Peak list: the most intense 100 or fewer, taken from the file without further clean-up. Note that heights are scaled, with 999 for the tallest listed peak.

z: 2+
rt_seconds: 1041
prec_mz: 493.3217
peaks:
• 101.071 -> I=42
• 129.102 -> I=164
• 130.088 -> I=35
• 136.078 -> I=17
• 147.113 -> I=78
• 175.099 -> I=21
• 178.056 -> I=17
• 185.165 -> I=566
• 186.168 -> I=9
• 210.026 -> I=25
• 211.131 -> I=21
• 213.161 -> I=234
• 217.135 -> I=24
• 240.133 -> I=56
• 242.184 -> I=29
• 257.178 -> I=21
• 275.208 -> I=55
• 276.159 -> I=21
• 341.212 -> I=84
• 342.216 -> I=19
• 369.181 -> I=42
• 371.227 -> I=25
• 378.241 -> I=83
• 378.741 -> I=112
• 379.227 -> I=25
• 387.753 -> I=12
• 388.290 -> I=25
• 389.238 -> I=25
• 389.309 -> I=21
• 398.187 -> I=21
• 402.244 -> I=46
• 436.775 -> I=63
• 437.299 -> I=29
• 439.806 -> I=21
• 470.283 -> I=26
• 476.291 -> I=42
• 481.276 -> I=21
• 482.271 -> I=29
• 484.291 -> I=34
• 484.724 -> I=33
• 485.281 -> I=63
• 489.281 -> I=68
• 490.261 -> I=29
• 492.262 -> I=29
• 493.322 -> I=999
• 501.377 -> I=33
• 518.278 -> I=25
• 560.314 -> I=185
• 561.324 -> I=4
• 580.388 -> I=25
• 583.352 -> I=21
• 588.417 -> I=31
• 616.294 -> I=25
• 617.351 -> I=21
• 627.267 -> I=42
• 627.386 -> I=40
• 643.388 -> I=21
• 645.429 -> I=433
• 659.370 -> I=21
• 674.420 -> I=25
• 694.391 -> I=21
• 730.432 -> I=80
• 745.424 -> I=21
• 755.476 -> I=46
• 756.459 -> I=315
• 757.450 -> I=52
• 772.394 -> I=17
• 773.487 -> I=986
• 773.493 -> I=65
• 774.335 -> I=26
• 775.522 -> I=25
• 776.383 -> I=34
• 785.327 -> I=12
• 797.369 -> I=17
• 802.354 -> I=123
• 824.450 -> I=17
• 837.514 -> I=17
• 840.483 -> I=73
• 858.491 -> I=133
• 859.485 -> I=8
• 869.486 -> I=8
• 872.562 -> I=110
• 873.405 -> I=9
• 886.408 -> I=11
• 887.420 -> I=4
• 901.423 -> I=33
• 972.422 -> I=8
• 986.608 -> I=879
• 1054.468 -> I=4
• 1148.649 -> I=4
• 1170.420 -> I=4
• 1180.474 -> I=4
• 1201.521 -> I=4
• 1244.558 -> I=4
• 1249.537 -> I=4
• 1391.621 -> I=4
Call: LVQGSILKK
Assignment confidence: 99%
Molecular formula: C45H84N12O12
Precursor mass error: -4.4 ppm
Bonds covered: 8 of 8
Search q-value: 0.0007
Protein: Proliferating cell nuclear antigen (PCNA, P12004)
Residues: 6-14
Stretches of unproven order: none
Matched peaks: parent++ = 493.32 | y7 = 773.49 | a2 = 185.17 | y6 = 645.43 | y7-NH3 = 756.46 | b2 = 213.16 | y1-H2O = 129.10 | y7-NH3++ = 378.74 | y8 = 872.56 | b3 = 341.21 | y7-H2O++ = 378.24 | y1 = 147.11 | y8++ = 436.78 | b5 = 485.28 | y2 = 275.21 | y7-H2O = 755.48 | imm(Q) = 101.07 | y1-NH3 = 130.09 | y4 = 501.38 | y5 = 588.42 | y3 = 388.29 | GSIL internal = 371.23 | b3 iso1 = 342.22 | a2 iso1 = 186.17

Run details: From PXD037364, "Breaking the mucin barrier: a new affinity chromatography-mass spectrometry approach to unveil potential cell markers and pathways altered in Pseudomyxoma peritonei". The study's record names Homo sapiens and Trypanosoma cruzi cruzi. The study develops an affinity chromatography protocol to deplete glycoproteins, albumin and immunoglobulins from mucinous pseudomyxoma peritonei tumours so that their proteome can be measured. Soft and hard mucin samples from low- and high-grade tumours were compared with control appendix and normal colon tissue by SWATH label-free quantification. The digesting enzyme was trypsin. The mass spectrometer used for acquisition was TripleTOF 6600.